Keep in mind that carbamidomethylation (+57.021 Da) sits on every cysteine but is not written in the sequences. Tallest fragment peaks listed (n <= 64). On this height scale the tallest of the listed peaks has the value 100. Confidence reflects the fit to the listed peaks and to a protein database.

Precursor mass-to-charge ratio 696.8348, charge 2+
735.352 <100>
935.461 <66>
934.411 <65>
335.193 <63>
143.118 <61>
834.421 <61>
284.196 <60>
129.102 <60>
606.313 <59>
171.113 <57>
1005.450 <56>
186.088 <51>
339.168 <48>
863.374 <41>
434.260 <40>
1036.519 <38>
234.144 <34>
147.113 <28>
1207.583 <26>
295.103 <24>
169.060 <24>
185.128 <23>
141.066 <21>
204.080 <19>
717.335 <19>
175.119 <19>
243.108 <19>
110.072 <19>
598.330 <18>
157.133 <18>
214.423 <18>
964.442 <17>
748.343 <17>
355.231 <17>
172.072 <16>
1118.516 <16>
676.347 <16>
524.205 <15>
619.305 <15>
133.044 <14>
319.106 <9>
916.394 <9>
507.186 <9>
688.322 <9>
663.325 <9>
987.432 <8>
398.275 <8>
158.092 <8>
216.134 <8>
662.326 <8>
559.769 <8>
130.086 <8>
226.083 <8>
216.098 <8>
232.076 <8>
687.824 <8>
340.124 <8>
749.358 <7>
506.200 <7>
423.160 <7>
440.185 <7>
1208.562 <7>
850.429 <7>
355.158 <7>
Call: ANGNTTVEGDVTSK
Match confidence: 99%
Elemental formula: C55H93N17O25
Monoisotopic mass: 1391.6529 Da
Backbone bonds with an ion: 11 of 13
Taxon: Dreissena polymorpha
Observed mass: 1391.655 Da
Residues whose order the peaks leave open: A1-N2, G9-D10
Matched peaks:
147.113	y1
234.144	y2
335.193	y3
434.260	y4
606.313	y6
735.352	y7
834.421	y8
935.461	y9
1036.519	y10
1207.583	y12
186.088	b2
243.108	b3
129.102	y1-H2O
130.086	y1-NH3
216.134	y2-H2O
717.335	y7-H2O
169.060	b2-NH3
226.083	b3-NH3
340.124	b4-NH3
440.185	b5-H2O
158.092	a2
687.824	precursor-H2O++
688.322	precursor-NH3++
172.072	internal-NG
216.098	internal-NT

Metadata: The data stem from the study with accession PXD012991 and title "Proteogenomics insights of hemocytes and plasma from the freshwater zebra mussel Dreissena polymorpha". Origin (species): Dreissena polymorpha. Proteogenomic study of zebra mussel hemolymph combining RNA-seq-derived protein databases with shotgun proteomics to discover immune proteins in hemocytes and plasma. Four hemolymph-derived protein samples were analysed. The peptides result from digestion with trypsin. Spectrometer: Q Exactive.